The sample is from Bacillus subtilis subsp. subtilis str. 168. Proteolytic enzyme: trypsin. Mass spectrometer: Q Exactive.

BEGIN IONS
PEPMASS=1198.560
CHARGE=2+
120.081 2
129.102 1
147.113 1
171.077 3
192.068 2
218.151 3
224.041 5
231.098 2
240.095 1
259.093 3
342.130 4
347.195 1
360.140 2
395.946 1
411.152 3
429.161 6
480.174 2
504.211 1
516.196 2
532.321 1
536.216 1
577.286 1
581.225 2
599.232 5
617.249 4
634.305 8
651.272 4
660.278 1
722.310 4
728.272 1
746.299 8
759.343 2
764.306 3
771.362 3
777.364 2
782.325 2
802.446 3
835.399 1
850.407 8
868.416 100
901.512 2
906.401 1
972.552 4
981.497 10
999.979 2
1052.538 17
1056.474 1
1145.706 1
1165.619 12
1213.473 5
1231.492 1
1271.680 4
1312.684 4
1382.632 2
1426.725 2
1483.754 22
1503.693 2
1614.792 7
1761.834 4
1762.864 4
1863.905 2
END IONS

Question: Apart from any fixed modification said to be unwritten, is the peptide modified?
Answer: No, nothing to report.

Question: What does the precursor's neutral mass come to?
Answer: 2395.105 Da, calculated as (m/z − 1.00728) × 2.

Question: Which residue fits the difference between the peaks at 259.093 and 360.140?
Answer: Delta = 101.047; match: threonine (T) (residue mass 101.048).

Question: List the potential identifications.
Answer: EETSSTFMGNFIAIPHGTEEAK, probability 99%

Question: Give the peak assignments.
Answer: y1 147.113 | y2 218.151 | y3 347.195 | y5 577.286 | y6 634.305 | y7 771.362 | y8 868.416 | y9 981.497 | y10 1052.538 | y11 1165.619 | y12 1312.684 | y13 1426.725 | y14 1483.754 | y15 1614.792 | b2 259.093 | b3 360.140 | b7 782.325 | b11 1231.492 | y1-H2O 129.102 | y8-H2O 850.407 | b3-H2O 342.130 | b4-H2O 429.161 | b5-H2O 516.196 | b6-H2O 617.249 | b7-H2O 764.306 | b11-H2O 1213.473 | a2 231.098 | internal PHGTEE 651.272 | Imm-F 120.081

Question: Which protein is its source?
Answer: Mannitol-specific phosphotransferase enzyme IIA component (mtlF, C0H3V2), residues 47 to 68.

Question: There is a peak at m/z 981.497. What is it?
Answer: The peak at m/z 981.497 is the ion y9, which here means the last 9 residues (IPHGTEEAK), charge 1+.